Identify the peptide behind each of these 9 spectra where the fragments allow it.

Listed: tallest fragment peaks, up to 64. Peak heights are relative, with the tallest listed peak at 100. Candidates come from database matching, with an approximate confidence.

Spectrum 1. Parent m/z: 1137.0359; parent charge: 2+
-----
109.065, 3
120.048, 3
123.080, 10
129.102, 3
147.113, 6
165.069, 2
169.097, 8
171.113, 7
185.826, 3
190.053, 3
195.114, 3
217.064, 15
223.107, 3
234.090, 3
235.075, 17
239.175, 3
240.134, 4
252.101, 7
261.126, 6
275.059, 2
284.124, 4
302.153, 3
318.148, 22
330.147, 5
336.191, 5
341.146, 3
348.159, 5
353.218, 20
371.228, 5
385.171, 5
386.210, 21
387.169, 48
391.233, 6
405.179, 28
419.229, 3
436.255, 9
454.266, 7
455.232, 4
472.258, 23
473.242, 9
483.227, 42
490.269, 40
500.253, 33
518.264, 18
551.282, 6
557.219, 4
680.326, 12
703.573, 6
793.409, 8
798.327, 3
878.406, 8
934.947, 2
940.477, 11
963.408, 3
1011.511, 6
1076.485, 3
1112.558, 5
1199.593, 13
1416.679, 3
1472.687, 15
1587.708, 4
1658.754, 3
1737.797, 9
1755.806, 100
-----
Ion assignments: y1 at 147.11, y3 at 436.26, y4 at 551.28, y5 at 680.33, y6 at 793.41, y7 at 940.48, y8 at 1011.51, y9 at 1112.56, y10 at 1199.59, y13 at 1472.69, y14 at 1587.71, y15 at 1658.75, y16 at 1755.81, y16++ at 878.41, y17++ at 934.95, b2 at 171.11, b3 at 318.15, b4 at 405.18, b5 at 518.26, y1-H2O at 129.10, y3-NH3 at 419.23, y16-H2O at 1737.80, b4-H2O at 387.17, b5-CH4SO at 454.27, b5-H2O at 500.25, a5 at 490.27, int. PA at 169.10, int. M[Oxidation]S-H2O at 217.06, int. M[Oxidation]S at 235.08, int. LM[Oxidation] at 261.13, int. PAD at 284.12, int. LM[Oxidation]S-H2O at 330.15, int. PADG at 341.15, int. LM[Oxidation]S at 348.16, int. PADGSE at 557.22
First choice: GLM[Oxidation]SLPADGSESTAFIEDW[Trp->Kynurenin]VK
Match probability: 90%

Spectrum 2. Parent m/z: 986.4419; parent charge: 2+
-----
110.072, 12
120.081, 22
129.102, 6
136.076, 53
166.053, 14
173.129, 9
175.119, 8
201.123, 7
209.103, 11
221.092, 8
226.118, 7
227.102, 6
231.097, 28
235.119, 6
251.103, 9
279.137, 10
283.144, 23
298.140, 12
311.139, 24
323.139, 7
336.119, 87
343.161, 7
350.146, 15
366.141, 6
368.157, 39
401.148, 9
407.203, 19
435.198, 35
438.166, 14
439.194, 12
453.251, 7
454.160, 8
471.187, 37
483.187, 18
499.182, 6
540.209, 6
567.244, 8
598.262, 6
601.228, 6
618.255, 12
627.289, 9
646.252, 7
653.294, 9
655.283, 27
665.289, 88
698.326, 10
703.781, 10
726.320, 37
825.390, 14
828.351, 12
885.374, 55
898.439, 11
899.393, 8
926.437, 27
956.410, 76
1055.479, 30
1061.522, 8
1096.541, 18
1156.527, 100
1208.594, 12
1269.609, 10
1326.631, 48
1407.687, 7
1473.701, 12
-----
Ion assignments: y2 at 231.10, y3 at 368.16, y4 at 439.19, y6 at 665.29, y7 at 828.35, y8 at 885.37, y9 at 956.41, y10 at 1055.48, y11 at 1156.53, y12 at 1269.61, y13 at 1326.63, y14 at 1473.70, b2 at 221.09, b3 at 336.12, b4 at 499.18, b5 at 646.25, y3-H2O at 350.15, b8-H2O at 899.39, a4 at 471.19, a5 at 618.26, int. TV-CO at 173.13, int. TV at 201.12, int. AH at 209.10, int. PE at 227.10, int. HP at 235.12, int. YF-CO at 283.14, int. PEA at 298.14, int. YF at 311.14, int. PEAH at 435.20, int. GDYF at 483.19, Imm-H at 110.07, Imm-F at 120.08, Imm-Y at 136.08
First choice: YGDYFGITVAGYPEAHPD
Match probability: 99%

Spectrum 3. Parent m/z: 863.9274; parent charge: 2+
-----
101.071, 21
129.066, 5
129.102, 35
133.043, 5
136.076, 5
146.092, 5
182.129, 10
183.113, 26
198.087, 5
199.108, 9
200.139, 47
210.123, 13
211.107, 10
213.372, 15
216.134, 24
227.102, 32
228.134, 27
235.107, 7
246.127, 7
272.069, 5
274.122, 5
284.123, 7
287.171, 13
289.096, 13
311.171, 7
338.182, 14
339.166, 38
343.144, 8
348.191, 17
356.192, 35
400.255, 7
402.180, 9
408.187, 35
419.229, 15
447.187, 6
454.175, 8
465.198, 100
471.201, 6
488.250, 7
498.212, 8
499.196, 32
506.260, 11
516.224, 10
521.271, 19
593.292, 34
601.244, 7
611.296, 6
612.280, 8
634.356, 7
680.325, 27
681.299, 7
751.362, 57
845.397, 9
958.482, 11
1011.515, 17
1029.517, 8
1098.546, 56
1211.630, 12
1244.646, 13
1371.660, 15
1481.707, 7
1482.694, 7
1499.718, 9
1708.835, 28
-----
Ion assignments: y4 at 465.20, y5 at 593.29, y6 at 680.33, y7 at 751.36, y9 at 1011.52, y9++ at 506.26, y10 at 1098.55, y11 at 1211.63, y12 at 1371.66, y13 at 1499.72, b2 at 228.13, b3 at 356.19, b4 at 516.22, y4-H2O at 447.19, y13-H2O at 1481.71, y13-NH3 at 1482.69, b2-H2O at 210.12, b2-NH3 at 211.11, b3-H2O at 338.18, b3-NH3 at 339.17, b4-H2O at 498.21, b4-NH3 at 499.20, b5-H2O at 611.30, b5-NH3 at 612.28, b7-H2O at 845.40, b8-H2O at 958.48, b9-H2O at 1029.52, b11-H2O at 1244.65, a1 at 101.07, a2 at 200.14, int. PE-CO at 199.11, int. SK at 216.13, int. PE at 227.10, int. SF at 235.11, int. C[Carbamidomethyl]I-CO at 246.13, int. C[Carbamidomethyl]I at 274.12, int. PEG at 284.12, int. ASK at 287.17, int. QC[Carbamidomethyl] at 289.10, int. ISF at 348.19, int. IASK at 400.26, int. QC[Carbamidomethyl]I at 402.18, int. SFIA at 419.23, Imm-C(cam) at 133.04, Imm-Y at 136.08
First choice: QVQC[Carbamidomethyl]ISFIASKPEGY
Match probability: 75%
Alternative assignments: something unlisted - 25%

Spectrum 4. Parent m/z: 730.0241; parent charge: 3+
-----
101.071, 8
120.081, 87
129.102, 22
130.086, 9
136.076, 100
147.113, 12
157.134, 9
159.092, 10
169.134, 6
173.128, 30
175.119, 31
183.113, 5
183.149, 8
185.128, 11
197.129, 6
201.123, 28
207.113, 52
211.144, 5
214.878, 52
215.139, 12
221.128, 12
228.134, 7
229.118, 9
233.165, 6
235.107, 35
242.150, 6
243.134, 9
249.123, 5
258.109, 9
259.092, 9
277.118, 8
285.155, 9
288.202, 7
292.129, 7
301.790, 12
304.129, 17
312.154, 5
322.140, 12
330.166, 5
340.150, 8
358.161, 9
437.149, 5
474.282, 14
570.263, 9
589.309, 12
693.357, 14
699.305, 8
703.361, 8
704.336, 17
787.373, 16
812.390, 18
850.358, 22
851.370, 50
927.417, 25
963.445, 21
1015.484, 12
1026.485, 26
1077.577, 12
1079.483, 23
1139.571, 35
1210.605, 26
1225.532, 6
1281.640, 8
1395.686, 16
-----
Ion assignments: y1 at 175.12, y4 at 570.26, y5 at 699.31, y6 at 812.39, y7 at 927.42, y8 at 1026.49, y9 at 1139.57, y10 at 1210.61, y11 at 1281.64, y12 at 1395.69, b2 at 235.11, b3 at 322.14, b3-H2O at 304.13, a2 at 207.11, int. VNA at 285.16, int. SIE-H2O at 312.15, int. SIE at 330.17, int. EEV-H2O at 340.15, int. EEV at 358.16, Imm-Y at 136.08
First choice: YASIEEVNAALVDLEEHER as its M+1 isotope
Match probability: 99%

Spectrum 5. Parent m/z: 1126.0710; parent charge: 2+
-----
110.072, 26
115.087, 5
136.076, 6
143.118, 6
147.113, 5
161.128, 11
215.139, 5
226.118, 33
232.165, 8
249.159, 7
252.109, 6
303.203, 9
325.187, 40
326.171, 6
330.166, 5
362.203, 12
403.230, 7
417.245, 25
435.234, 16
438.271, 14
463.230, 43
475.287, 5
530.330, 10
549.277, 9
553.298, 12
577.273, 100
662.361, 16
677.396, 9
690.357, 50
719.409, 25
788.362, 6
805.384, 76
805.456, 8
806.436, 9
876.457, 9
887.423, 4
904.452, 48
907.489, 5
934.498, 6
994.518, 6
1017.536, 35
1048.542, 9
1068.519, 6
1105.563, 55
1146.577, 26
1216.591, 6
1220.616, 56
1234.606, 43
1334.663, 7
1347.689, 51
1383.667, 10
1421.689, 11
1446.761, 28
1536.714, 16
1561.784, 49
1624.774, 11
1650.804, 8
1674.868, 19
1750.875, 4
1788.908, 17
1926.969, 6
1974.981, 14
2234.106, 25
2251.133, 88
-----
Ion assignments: y1 at 147.11, y3 at 362.20, y4 at 475.29, y6 at 719.41, y7 at 806.44, y8 at 907.49, y9 at 994.52, y11 at 1220.62, y12 at 1334.66, y13 at 1421.69, y14 at 1536.71, a2 at 249.16, Imm-Y at 136.08
First choice: LYPQVIDSNPESTSPFLSQK as its M+1 isotope
Match probability: 99%

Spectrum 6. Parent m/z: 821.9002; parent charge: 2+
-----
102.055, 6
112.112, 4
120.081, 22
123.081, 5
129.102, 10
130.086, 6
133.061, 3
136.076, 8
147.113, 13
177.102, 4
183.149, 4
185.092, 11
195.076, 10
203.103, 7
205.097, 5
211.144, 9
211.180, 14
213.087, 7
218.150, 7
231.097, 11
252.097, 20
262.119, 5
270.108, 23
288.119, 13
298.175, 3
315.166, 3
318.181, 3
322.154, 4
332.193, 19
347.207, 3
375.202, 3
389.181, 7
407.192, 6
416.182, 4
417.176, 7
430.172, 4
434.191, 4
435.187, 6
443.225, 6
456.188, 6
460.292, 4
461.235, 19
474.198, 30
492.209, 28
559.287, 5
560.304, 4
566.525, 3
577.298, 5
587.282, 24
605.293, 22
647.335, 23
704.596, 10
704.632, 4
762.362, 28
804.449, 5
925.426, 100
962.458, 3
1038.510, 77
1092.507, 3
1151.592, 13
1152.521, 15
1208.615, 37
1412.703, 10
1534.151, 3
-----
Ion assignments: y1 at 147.11, y2 at 218.15, y3 at 332.19, y4 at 461.24, y5 at 560.30, y6 at 647.34, y7 at 762.36, y8 at 925.43, y9 at 1038.51, y10 at 1151.59, y11 at 1208.62, y13 at 1412.70, b2 at 231.10, b3 at 288.12, b4 at 435.19, b5 at 492.21, b6 at 605.29, y1-H2O at 129.10, y1-NH3 at 130.09, y3-NH3 at 315.17, y4-H2O at 443.23, b2-H2O at 213.09, b3-H2O at 270.11, b4-H2O at 417.18, b5-H2O at 474.20, b6-H2O at 587.28, a1 at 102.06, a2 at 203.10, a4 at 407.19, a6 at 577.30, int. GF-CO at 177.10, int. GF at 205.10, int. GFG at 262.12, int. FGL at 318.18, int. GFGL at 375.20, Imm-F at 120.08, Imm-Y at 136.08
First choice: [Acetyl]-STGFGLIYDSVENAK
Match probability: 75%
Alternative assignments: something unlisted - 25%

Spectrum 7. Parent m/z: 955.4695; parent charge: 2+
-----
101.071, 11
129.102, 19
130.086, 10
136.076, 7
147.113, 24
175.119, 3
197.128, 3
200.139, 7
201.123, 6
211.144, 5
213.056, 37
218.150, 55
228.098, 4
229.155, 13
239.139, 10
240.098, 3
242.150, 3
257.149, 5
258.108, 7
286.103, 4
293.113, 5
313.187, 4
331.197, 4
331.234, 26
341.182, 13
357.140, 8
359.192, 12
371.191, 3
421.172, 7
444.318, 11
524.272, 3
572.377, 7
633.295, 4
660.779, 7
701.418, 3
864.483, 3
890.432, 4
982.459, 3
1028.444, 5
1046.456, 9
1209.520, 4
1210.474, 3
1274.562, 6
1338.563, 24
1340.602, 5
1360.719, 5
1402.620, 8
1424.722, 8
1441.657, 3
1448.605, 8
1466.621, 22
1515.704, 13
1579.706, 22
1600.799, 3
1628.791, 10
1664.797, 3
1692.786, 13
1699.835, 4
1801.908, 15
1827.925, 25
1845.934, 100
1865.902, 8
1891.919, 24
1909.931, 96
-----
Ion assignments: y1 at 147.11, y2 at 218.15, y3 at 331.23, y4 at 444.32, y5 at 572.38, y6 at 701.42, y7 at 864.48, y11 at 1424.72, b2 at 257.15, b3 at 371.19, b8 at 1046.46, b9 at 1209.52, b10 at 1338.56, b11 at 1466.62, b12 at 1579.71, b13 at 1692.79, y1-H2O at 129.10, y1-NH3 at 130.09, y2-H2O at 200.14, y2-NH3 at 201.12, y11-CH4SO at 1360.72, b2-H2O at 239.14, b8-CH4SO at 982.46, b8-H2O at 1028.44, b10-CH4SO at 1274.56, b10-H2O++ at 660.78, b11-CH4SO at 1402.62, b11-H2O at 1448.61, b12-CH4SO at 1515.70, b13-CH4SO at 1628.79, b14-CH4SO at 1699.84, a2 at 229.16, a13 at 1664.80, p at 1909.93, int. QEY at 421.17, Imm-Q at 101.07, Imm-Y at 136.08
First choice: [Acetyl]-TLNDM[Oxidation]RQEYEQLIAK
Match probability: 90%

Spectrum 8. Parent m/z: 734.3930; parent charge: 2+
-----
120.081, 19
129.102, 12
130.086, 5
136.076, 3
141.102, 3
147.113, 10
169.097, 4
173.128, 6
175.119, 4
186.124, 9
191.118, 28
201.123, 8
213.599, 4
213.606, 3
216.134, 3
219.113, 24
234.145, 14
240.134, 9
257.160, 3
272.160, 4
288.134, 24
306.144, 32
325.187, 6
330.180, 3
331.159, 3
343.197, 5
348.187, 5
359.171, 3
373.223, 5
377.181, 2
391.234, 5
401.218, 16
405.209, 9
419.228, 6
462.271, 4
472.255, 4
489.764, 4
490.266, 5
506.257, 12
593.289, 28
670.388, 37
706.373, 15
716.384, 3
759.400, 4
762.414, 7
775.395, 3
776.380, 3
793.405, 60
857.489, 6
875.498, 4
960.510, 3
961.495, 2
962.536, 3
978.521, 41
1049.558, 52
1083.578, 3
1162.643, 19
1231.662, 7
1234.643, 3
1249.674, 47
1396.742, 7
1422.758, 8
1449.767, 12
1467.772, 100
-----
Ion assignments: y1 at 147.11, y2 at 234.15, y3 at 348.19, y4 at 405.21, y5 at 506.26, y6 at 593.29, y7 at 706.37, y8 at 793.41, y9 at 978.52, y9++ at 489.76, y10 at 1049.56, y11 at 1162.64, y12 at 1249.67, y13 at 1396.74, b2 at 219.11, b3 at 306.14, b4 at 419.23, b5 at 490.27, b7 at 762.41, b8 at 875.50, b9 at 962.54, b12 at 1234.64, y1-H2O at 129.10, y1-NH3 at 130.09, y2-H2O at 216.13, y3-H2O at 330.18, y3-NH3 at 331.16, y8-H2O at 775.40, y8-NH3 at 776.38, y9-H2O at 960.51, y9-NH3 at 961.50, y12-H2O at 1231.66, b3-H2O at 288.13, b4-H2O at 401.22, b5-H2O at 472.26, b8-H2O at 857.49, a2 at 191.12, a4 at 391.23, a5 at 462.27, p at 1467.77, int. SL-CO at 173.13, int. SL at 201.12, int. AK[Carbamidomethyl] at 257.16, int. SLA at 272.16, Imm-F at 120.08
First choice: AFSLAK[Carbamidomethyl]SLSTGNSK
Match probability: 90%

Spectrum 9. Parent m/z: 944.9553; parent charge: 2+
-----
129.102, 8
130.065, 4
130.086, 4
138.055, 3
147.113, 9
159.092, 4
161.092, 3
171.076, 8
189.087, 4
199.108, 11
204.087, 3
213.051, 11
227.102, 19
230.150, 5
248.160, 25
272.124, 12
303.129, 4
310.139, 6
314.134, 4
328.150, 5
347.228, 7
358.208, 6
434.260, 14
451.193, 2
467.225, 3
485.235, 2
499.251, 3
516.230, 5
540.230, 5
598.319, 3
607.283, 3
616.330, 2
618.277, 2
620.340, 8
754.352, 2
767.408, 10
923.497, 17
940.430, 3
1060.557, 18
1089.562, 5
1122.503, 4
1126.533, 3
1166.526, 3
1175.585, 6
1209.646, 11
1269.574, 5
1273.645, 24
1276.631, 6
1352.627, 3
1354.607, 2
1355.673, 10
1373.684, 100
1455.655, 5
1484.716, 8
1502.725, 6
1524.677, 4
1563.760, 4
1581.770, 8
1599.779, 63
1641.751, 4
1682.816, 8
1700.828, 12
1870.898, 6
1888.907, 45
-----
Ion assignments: y1 at 147.11, y2 at 248.16, y3 at 347.23, y4 at 434.26, y5 at 620.34, y6 at 767.41, y8 at 923.50, y9 at 1060.56, y10 at 1175.59, y11 at 1276.63, y12 at 1373.68, y13 at 1502.73, y14 at 1599.78, y15 at 1700.83, b2 at 189.09, b5 at 516.23, b11 at 1122.50, b12 at 1269.57, b13 at 1455.66, b15 at 1641.75, y1-H2O at 129.10, y1-NH3 at 130.09, y2-H2O at 230.15, y12-H2O at 1355.67, y13-H2O at 1484.72, y14-H2O at 1581.77, y15-H2O at 1682.82, b2-H2O at 171.08, b3-H2O at 272.12, b14-H2O at 1524.68, a2 at 161.09, p at 1888.91, int. TP at 199.11, int. PE at 227.10, int. TPE-H2O at 310.14, int. PTD at 314.13, int. TPE at 328.15, int. PTDH at 451.19, int. PEPTD at 540.23, int. PTDHGV at 607.28, Imm-W at 159.09
First choice: TSTPEPTDHGVFWSVTK
Match probability: 75%
Alternative assignments: something unlisted - 25%

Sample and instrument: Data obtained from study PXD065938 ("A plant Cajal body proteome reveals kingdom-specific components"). Biological source: Nicotiana benthamiana. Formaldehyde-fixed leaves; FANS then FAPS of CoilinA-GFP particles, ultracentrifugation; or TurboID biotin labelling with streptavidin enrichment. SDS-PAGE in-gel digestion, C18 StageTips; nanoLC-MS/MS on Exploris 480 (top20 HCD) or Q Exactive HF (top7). Cleaved with trypsin. Peaks come from MaxQuant's processed lists, in which most multiply charged fragments are given as 1+.